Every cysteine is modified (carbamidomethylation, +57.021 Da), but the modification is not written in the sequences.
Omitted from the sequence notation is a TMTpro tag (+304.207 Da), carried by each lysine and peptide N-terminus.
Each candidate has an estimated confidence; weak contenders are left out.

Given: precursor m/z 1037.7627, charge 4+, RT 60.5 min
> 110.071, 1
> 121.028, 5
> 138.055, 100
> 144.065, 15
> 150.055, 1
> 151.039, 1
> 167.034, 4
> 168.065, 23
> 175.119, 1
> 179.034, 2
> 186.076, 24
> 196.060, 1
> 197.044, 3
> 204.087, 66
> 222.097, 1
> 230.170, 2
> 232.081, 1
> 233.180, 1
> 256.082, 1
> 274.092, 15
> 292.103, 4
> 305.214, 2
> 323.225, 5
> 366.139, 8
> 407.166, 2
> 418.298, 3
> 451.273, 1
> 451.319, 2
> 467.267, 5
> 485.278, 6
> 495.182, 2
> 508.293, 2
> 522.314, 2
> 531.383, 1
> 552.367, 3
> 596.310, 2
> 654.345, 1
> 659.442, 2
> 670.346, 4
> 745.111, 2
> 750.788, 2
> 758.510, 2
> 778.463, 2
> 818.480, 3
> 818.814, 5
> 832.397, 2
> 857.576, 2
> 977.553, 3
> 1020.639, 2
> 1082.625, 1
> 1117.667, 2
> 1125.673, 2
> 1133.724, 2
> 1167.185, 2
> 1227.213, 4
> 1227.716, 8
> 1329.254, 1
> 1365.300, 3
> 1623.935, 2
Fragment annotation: 451.319: y1; 552.367: y2; 418.298: b1; 531.383: b2; 659.442: b3; 758.510: b4; 857.576: b5; 1020.639: b6; 1133.724: b7; 138.055: HexNAc fragment; 144.065: HexNAc fragment; 168.065: HexNAc-2H2O; 186.076: HexNAc-H2O; 204.087: HexNAc; 274.092: NeuAc-H2O; 292.103: NeuAc; 366.139: HexHexNAc; 750.788: Y0^3+; 818.480: Y1^3+; 1125.673: Y0^2+; 1227.213: Y1^2+; 110.071: Imm-H; 305.214: tag ion; 818.814: Y1^3+ M+1; 1227.716: Y1^2+ M+1
Potential peptides:
1. LLQVVYLHSNNITK carrying about 1898 Da of N-glycan of unsettled composition | highly likely
Neutral mass: 4147.022 Da

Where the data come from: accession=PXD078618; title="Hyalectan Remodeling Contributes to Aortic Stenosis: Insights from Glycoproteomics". The sample material stems from Homo sapiens. Sample details: material: aortic valve leaflet; extract: guanidine HCl extract, glycopeptide enriched (HILIC-Z); multiplexed groups: control valve, noncalcified and calcified regions of diseased valve, pooled reference. Proteolysis: trypsin. Fragmentation: HCD; instrument: Orbitrap Ascend.